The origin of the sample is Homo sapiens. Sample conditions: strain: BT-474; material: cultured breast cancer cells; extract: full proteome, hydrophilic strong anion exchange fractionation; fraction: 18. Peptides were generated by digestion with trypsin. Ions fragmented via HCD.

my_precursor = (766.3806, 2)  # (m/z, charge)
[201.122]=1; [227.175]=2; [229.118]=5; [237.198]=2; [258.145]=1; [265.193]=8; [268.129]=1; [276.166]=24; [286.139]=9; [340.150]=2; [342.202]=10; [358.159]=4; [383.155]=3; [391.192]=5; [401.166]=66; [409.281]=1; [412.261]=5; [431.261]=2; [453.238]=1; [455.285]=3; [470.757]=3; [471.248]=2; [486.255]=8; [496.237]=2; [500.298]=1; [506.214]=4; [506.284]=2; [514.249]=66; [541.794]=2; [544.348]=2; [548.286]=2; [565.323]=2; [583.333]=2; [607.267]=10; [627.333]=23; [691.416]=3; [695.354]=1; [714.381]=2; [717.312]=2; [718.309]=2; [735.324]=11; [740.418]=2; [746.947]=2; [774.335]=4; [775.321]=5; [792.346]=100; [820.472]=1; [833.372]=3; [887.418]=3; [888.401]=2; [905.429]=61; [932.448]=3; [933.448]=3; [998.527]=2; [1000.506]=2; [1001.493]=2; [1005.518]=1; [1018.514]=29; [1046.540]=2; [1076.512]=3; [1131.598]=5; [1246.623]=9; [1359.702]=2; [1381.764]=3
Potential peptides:
#1 (carb)-EIDLLLGQTDDTR (near certain)
Mods: carbamylation on the N-terminus; Formula: C63H106N18O26; Theoretical neutral mass: 1530.7526 Da; Precursor error: -3.9 ppm; Intensity explained: 87%; Neutral mass: 1530.747 Da; Residues the ladder does not order: T12-R13
Peak annotations: internal ID-CO = 201.12, internal LL = 227.18, internal ID = 229.12, a2 = 258.15, b2-H2O = 268.13, y2 = 276.17, b2 = 286.14, internal IDL = 342.20, b3-H2O = 383.16, y3 = 391.19, b3 = 401.17, internal IDLL = 455.29, a4 = 486.26, b4-H2O = 496.24, y4 = 506.21, b4 = 514.25, y5 = 607.27, b5 = 627.33, y6-H2O = 717.31, y6 = 735.32, b6 = 740.42, y7-H2O = 774.34, y7-NH3 = 775.32, y7 = 792.35, y8-H2O = 887.42, y8-NH3 = 888.40, y8 = 905.43, y9-H2O = 1000.51, y9-NH3 = 1001.49, y9 = 1018.51, y10 = 1131.60, y11 = 1246.62, y12 = 1359.70